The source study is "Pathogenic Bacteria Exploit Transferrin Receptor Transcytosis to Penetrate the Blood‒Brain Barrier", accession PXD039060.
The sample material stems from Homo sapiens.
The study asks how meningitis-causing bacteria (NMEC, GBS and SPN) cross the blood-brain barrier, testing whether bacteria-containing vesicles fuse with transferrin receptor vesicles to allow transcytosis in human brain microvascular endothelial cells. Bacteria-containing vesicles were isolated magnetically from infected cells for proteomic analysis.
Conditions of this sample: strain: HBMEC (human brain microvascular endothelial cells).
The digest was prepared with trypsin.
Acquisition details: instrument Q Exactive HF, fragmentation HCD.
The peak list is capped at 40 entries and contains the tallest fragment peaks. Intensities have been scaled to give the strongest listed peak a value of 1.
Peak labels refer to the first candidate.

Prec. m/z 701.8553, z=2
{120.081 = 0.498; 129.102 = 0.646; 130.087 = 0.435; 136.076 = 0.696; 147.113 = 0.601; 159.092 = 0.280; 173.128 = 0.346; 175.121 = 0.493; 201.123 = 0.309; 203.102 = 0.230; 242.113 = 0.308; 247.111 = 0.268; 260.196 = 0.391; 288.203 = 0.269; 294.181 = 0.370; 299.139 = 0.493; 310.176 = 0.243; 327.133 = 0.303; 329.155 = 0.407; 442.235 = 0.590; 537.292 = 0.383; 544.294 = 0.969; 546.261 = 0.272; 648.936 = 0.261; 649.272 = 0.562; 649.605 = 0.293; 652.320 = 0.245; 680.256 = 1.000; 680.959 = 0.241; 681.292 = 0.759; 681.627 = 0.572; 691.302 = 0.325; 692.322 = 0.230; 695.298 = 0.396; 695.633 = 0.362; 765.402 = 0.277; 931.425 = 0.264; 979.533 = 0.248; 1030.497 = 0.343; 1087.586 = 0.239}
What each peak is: 120.08 -> Imm-F | 129.10 -> y1-H2O | 130.09 -> y1-NH3 | 147.11 -> y1 | 203.10 -> b2 | 242.11 -> b3-H2O | 294.18 -> y2 | 546.26 -> b10-H2O++ | 931.43 -> y7 | 1030.50 -> y8
Candidate sequences:
1) TTGIVETHFTFK plus a sodium ion in place of a proton (+21.982 Da), site not determined	40%
2) other	60%